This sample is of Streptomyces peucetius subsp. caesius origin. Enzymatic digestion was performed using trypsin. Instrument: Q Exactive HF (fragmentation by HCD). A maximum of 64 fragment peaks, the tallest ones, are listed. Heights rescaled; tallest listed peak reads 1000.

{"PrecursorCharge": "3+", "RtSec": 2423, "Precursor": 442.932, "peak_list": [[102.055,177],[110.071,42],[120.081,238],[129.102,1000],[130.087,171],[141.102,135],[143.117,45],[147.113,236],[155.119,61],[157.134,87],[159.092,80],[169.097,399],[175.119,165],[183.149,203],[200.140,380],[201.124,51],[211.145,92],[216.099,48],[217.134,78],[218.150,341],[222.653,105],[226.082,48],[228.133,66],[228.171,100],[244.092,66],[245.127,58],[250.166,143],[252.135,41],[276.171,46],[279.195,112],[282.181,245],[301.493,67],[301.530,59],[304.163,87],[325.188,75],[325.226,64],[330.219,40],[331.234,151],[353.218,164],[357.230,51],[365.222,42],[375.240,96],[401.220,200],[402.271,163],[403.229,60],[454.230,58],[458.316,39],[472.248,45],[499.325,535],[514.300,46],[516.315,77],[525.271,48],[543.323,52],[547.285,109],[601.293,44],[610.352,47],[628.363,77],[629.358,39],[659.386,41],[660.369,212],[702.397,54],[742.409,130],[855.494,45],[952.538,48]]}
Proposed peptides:
- VKFPINEPAIAK 50%
- VKFPINEPALAK 50%
These differ only by I and L, which have the same mass.
Measured neutral mass: 1325.774 Da
Ion assignments for the first candidate: {"immonium E": 102.055, "immonium F": 120.081, "y1-H2O": 129.102, "y1-NH3": 130.087, "y1": 147.113, "y2-H2O": 200.140, "y2-NH3": 201.124, "b2-NH3": 211.145, "y2": 218.150, "b4-NH3²⁺": 228.133, "b2": 228.171, "y5²⁺": 250.166, "internal-PAI": 282.181, "internal-PIN": 325.188, "y3": 331.234, "internal-PAIA": 353.218, "b3-H2O": 357.230, "b3": 375.240, "y4": 402.271, "internal-PINE": 454.230, "y5": 499.325, "y6-H2O": 610.352, "y6": 628.363, "y7": 742.409, "y8": 855.494, "y9": 952.538}